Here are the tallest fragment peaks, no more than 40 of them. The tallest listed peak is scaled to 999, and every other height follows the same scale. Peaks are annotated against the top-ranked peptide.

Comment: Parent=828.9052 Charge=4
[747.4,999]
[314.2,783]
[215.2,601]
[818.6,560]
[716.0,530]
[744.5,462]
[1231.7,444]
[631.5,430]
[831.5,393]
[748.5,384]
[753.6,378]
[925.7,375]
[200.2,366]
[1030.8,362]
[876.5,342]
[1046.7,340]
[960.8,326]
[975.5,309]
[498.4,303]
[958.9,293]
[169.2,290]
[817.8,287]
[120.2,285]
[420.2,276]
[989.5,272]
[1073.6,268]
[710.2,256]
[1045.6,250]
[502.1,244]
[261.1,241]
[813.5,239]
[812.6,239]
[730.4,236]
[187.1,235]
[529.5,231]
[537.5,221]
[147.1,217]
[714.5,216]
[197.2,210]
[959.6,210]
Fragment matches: y1 +K (147.1) | y4 +SEG (420.2) | y7 +PTE (747.4) | y8 +E (876.5) | y9 +V (975.5) | b4 (498.4) | b8^2 (502.1) | b9 +A (1073.6) | b9^2 (537.5) | b12^2 +PTM[Oxidation] (710.2) | b13^2 +S (753.6) | b17^2 (960.8) | b22^3 (813.5) | y2-NH3 (187.1) | y7-NH3 (730.4) | a9 (1045.6) | imm. F (120.2) | y7+i (748.5)
Possible peptides:
1) RLIDYGFHAPTM[Oxidation]SFPVAGTLM[Oxidation]VEPTESEGK: 0.90
Modifications: oxidation on M12 and oxidation on M21; Explained intensity: 41%; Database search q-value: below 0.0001; Measured neutral mass: 3311.592 Da; Order not fixed by the main ion series: R1-D4, Y5-H8, P10-M12, F14-A17, G18-M21, P24-E26, S27-G29

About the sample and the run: organism=Salmonella phage SPN3US. The proteins underwent trypsin digestion. MS instrument: Orbitrap Fusion Lumos. Fragment tolerance: 0.5 m/z.